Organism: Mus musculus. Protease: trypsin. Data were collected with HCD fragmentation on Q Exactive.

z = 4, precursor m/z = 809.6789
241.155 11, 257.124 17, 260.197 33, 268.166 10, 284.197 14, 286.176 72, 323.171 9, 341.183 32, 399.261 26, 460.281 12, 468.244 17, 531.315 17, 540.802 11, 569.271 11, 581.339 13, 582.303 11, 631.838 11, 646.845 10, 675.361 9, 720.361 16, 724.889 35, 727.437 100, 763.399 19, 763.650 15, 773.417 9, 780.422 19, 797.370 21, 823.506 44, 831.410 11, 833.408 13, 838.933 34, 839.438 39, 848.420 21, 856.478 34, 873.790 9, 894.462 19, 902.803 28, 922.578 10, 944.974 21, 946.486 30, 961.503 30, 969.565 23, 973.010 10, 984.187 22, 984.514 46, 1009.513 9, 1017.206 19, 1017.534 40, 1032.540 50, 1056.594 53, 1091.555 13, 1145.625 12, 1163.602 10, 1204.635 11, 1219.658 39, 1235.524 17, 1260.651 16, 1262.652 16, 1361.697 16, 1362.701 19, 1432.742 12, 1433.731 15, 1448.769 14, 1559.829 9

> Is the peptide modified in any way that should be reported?
No, none to report.

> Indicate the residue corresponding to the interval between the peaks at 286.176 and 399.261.
Gap 113.085: leucine or isoleucine (L/I), residue mass 113.084.

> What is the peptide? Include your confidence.
#1 SVVLMSHLGRPDGVPMPDKYSLEPVAAELK (confidence 99%)

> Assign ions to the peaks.
y2 at 260.20 | b3-H2O at 268.17 | b3 at 286.18 | int. PDK at 341.18 | b4 at 399.26 | y4 at 460.28 | int. PVAAE at 468.24 | y5 at 531.32 | b10^2 at 540.80 | b12^2 at 646.85 | b13^2 at 675.36 | b14^2 at 724.89 | y7 at 727.44 | b15^2 at 773.42 | y14^2 at 780.42 | b16^2 at 838.93 | b16^2+i at 839.44 | y8 at 856.48 | y24^3 at 873.79 | y16^2 at 894.46 | y25^3 at 902.80 | b18^2 at 944.97 | y26^3 at 946.49 | y9 at 969.57 | y27^3 at 984.19 | y27^3+i at 984.51 | y28^3 at 1017.21 | y28^3+i at 1017.53 | y10 at 1056.59 | y11 at 1219.66 | b14 at 1448.77 | y14 at 1559.83

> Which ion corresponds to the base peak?
The ion y7 gives the peak at m/z 727.437; it corresponds to the last 7 residues (PVAAELK), charge 1+.

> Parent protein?
Phosphoglycerate kinase 1 (Pgk1, P09411), residues 57 to 86.

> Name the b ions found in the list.
b3, b4, b10, b12, b13, b14, b15, b16 and b18.